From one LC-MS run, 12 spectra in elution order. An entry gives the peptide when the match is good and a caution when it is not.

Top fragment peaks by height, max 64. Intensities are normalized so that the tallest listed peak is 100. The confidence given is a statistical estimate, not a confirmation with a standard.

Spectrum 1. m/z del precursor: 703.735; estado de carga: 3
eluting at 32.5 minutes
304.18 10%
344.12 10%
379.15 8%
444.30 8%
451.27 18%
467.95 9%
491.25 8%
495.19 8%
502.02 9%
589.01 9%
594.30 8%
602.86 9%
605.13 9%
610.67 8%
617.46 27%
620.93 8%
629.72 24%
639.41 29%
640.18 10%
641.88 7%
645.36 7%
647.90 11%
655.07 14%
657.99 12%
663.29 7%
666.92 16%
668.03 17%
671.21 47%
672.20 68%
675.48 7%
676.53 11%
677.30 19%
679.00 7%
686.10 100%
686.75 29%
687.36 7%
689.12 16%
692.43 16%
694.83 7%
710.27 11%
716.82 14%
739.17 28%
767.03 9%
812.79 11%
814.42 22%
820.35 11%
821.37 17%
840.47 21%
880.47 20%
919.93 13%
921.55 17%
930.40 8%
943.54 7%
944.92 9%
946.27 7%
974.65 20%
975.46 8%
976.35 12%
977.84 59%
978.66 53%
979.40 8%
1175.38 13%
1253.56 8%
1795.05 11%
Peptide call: not identified

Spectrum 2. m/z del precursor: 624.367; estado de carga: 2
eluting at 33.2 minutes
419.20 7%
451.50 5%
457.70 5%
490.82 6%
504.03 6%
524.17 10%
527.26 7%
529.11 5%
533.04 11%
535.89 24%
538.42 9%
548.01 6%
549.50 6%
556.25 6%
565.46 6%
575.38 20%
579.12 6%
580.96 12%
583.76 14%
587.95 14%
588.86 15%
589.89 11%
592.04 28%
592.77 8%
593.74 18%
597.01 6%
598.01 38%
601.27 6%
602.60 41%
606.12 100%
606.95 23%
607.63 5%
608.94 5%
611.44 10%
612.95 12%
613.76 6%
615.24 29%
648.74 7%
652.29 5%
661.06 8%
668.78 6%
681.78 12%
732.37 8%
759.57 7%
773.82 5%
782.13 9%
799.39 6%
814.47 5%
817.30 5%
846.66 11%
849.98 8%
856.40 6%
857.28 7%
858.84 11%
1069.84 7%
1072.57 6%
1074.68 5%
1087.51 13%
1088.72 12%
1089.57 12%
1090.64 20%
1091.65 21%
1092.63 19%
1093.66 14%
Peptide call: no reliable match

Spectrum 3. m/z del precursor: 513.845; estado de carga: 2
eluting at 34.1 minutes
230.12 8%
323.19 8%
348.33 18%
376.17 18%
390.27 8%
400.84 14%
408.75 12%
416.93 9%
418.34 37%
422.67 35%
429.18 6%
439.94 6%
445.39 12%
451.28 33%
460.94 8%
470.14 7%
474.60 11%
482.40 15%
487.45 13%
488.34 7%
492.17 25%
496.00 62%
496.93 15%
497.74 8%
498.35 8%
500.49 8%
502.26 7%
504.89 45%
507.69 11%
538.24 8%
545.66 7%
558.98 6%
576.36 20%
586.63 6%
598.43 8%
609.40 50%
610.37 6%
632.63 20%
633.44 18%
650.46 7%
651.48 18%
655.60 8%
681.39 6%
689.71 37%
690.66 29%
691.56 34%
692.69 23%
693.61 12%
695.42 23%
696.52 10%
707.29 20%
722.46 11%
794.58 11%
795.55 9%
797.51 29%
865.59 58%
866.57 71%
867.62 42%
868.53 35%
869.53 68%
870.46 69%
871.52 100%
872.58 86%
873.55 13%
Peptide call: unidentified

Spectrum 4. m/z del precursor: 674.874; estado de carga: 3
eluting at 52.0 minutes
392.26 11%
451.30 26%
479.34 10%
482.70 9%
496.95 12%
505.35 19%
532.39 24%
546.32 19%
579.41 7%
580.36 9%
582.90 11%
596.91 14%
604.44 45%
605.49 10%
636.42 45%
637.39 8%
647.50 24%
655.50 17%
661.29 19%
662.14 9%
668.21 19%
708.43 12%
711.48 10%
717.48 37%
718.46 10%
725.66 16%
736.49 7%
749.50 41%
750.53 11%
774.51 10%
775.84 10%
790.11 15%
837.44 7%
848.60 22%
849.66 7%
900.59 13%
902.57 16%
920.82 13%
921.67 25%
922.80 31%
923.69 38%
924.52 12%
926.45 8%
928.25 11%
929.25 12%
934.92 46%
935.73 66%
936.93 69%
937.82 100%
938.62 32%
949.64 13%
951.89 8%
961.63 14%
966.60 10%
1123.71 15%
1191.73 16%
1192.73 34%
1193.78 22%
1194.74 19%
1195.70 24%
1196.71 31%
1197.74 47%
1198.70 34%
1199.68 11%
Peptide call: unidentified

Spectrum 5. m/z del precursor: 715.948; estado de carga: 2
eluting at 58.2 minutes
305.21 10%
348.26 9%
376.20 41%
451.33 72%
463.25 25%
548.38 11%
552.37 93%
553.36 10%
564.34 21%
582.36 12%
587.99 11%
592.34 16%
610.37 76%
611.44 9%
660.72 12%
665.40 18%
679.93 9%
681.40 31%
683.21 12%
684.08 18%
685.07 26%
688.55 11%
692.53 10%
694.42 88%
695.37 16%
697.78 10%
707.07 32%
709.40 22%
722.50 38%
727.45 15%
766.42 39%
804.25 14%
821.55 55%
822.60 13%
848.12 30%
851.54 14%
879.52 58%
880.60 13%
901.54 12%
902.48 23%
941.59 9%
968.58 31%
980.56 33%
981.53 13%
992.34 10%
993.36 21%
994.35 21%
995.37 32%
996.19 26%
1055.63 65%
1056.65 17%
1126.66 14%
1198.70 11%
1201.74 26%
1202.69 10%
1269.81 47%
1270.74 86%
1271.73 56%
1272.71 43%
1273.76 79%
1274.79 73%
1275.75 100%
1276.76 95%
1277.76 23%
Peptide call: (tmtpro)-ASFGIVTK(tmtpro) - low, 50%; else (tmtpro)-ASFGVITK(tmtpro) - very low, 10%
These differ by one swap of neighbours.
Peaks accounted for (top candidate): y1 +K(tmtpro) at 451.33, y2 +T at 552.37, y5 +GIV at 821.55, y6 +F at 968.58, y7 +S at 1055.63, b1 +(tmtpro)-A at 376.20, b2 +S at 463.25, b3 +F at 610.37, b6 +GIV at 879.52, b7 +T at 980.56, b3-H2O at 592.34, a1 at 348.26, a3 at 582.36, a6 at 851.54, parent-H2O(2+) at 707.07, y2 iso1 at 553.36, b3 iso1 at 611.44, y5 iso1 at 822.60, b6 iso1 at 880.60, b7 iso1 at 981.53, y7 iso1 at 1056.65

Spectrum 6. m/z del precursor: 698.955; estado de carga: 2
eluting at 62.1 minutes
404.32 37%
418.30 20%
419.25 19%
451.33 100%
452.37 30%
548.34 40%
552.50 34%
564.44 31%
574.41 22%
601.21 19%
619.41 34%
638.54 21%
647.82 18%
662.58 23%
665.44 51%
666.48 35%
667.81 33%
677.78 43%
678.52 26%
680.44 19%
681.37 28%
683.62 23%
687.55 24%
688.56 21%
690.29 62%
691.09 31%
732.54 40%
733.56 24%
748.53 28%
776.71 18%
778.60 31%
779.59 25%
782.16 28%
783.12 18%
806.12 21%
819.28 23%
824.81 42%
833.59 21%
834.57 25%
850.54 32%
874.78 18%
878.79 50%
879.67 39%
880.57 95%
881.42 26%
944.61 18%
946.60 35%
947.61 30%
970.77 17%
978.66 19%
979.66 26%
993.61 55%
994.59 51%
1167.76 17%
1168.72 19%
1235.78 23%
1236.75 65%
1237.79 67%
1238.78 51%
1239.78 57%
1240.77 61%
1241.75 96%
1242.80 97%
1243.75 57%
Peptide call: (tmtpro)-VQSLTIK(tmtpro) - low, 50%
Peaks accounted for: y1 +K(tmtpro) at 451.33, y2 +I at 564.44, y3 +T at 665.44, y4 +L at 778.60, y6 +QS at 993.61, b1 +(tmtpro)-V at 404.32, b3 +QS at 619.41, b4 +L at 732.54, b5 +T at 833.59, b6 +I at 946.60, parent-H2O(2+) at 690.29, y1 iso1 at 452.37, b4 iso1 at 733.56

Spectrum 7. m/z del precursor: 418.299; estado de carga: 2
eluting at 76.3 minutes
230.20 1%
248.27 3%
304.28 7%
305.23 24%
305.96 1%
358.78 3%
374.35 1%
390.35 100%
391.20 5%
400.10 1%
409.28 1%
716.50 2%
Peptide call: no confident match

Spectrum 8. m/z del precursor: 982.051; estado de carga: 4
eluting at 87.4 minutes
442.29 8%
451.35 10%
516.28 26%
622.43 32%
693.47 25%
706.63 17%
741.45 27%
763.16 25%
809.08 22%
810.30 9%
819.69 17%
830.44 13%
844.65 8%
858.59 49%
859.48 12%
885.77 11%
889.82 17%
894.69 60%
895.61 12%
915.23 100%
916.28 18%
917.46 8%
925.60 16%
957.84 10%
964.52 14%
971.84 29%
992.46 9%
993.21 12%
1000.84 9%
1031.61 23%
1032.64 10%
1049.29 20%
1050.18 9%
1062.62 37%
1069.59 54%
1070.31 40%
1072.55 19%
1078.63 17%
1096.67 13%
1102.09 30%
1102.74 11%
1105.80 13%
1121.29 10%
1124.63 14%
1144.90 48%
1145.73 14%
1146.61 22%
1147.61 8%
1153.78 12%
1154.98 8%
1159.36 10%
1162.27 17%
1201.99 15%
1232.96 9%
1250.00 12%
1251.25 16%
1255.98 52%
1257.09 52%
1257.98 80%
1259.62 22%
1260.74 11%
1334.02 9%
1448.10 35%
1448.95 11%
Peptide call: (tmtpro)-EPVISAVEQTAQRTTTTAVHIQPAQEQVRK(tmtpro) - low, 40%
Peaks accounted for: y1 +K(tmtpro) at 451.35, y3 +VR at 706.63, y8 at 1259.62, y11(2+) +HIQ at 819.69, b5 at 830.44, b19(2+) at 1144.90, b22(2+) +HIQ at 1334.02, b6-H2O(2+) at 442.29, y8 iso1 at 1260.74

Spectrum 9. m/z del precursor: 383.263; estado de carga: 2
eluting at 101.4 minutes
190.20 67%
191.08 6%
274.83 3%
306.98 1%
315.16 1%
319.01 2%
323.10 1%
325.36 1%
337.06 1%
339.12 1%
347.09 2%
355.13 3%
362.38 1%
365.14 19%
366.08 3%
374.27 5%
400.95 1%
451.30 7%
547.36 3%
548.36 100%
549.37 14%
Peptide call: unknown

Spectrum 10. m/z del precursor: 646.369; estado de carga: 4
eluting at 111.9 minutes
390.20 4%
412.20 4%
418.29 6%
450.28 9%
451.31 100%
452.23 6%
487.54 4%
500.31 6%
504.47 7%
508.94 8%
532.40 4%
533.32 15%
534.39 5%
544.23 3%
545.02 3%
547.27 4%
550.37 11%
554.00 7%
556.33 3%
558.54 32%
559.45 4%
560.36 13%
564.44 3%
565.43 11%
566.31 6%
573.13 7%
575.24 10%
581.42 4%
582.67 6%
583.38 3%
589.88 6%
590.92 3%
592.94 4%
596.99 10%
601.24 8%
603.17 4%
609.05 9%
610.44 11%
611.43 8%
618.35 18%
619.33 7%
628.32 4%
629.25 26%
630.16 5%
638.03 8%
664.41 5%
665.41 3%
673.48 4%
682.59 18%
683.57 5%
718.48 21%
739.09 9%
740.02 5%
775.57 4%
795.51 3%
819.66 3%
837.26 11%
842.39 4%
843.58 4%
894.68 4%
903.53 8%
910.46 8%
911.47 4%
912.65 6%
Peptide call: (tmtpro)-VFLMDPVIFTVAHLEDK(tmtpro) - fairly high, 90%
Molecular formula: C109[13C]14H194N22[15N]4O31S
Monoisotopic mass: 2581.4475 Da
Explained intensity: 45%
Protein's organism: Homo sapiens
Peaks accounted for: y1 +K(tmtpro) at 451.31, y6(2+) at 508.94, y8(2+) +TV at 609.05, y9(2+) +F at 682.59, y10(2+) +I at 739.09, y12(2+) +PV at 837.26, y13(3+) +D at 596.99, b3 +(tmtpro)-VFL at 664.41, b4 +M at 795.51, b5 +D at 910.46, b8(2+) +PVI at 610.44, b2-H2O at 533.32, y12(3+) or y7(2+) at 558.54, y1 iso1 at 452.23, b2-H2O iso1 at 534.39, b5 iso1 at 911.47

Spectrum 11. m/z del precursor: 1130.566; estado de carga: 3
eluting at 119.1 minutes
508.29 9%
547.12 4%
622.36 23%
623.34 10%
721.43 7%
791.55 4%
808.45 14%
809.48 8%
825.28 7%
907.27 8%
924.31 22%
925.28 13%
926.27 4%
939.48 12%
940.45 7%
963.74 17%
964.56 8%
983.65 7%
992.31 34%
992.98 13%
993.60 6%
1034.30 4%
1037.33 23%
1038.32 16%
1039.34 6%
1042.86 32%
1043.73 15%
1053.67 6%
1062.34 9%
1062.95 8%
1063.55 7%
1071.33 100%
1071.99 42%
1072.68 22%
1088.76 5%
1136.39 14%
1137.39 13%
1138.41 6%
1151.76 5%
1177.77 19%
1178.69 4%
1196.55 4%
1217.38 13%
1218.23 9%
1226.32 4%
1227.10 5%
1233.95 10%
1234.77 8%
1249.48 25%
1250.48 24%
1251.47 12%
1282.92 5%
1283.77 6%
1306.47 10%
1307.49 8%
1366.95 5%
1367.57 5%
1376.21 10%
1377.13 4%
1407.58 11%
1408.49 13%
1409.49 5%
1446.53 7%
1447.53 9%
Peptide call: (ac)-MDEEYDVIVLGTGLTEC(cam)ILSGIMSVNGK(tmtpro) - high, 99%
Molecular formula: C140[13C]7H242N32[15N]2O50S3
Monoisotopic mass: 3388.6777 Da
Explained intensity: 59%
Protein's organism: Homo sapiens
Peaks accounted for: y2 +GK(tmtpro) at 508.29, y3 +N at 622.36, y4 +V at 721.43, y5 +S at 808.45, y6 +M at 939.48, y9 +SGI at 1196.55, y15(2+) at 963.74, y16(2+) +G at 992.31, y17(2+) +T at 1042.86, y18(2+) +G at 1071.33, y21(2+) +IVL at 1233.95, b4 at 547.12, b6 +YD at 825.28, b7 +V at 924.31, b8 +I at 1037.33, b9 +V at 1136.39, b10 +L at 1249.48, b11 +G at 1306.47, b12 +T at 1407.58, b13-H2O at 1446.53, y14(2+) or b7-NH3 at 907.27, y3 iso1 at 623.34, y5 iso1 at 809.48, b7 iso1 at 925.28, y6 iso1 at 940.45, b8 iso1 at 1038.32, b10 iso1 at 1250.48, b11 iso1 at 1307.49

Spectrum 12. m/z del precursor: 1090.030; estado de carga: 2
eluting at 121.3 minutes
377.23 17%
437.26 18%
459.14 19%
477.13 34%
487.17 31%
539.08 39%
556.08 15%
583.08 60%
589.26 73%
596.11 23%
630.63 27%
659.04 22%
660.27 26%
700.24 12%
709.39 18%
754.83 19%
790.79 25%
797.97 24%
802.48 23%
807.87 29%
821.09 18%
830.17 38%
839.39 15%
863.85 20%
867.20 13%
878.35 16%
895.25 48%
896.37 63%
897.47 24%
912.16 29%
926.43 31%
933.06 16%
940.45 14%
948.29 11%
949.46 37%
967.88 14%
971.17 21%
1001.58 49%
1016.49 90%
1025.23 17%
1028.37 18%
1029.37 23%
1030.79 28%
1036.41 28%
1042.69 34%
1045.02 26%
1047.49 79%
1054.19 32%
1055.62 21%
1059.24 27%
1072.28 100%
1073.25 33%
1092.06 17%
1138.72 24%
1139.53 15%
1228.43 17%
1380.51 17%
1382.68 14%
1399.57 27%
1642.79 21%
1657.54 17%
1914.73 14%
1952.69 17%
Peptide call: no reliable match

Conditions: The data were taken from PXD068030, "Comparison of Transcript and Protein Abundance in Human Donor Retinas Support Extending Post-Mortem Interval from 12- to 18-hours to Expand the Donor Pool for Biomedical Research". Sample source (organism): Homo sapiens. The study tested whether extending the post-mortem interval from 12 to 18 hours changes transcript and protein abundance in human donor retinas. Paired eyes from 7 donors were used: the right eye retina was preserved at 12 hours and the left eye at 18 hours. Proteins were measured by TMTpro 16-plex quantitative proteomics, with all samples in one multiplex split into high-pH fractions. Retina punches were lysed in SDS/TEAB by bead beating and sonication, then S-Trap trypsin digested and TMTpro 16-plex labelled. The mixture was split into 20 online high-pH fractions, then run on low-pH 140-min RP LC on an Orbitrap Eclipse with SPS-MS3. Recorded for this sample: material: retina (macular punch inferior to fovea); mixed in multiplex: post-mortem interval 12 h and 18 h, 7 donors; fraction: high pH fraction 34% acetonitrile. Protease used: trypsin. Instrument and fragmentation method: Orbitrap Eclipse, CID. Fragments were measured at unit resolution, so match them within 0.5 m/z.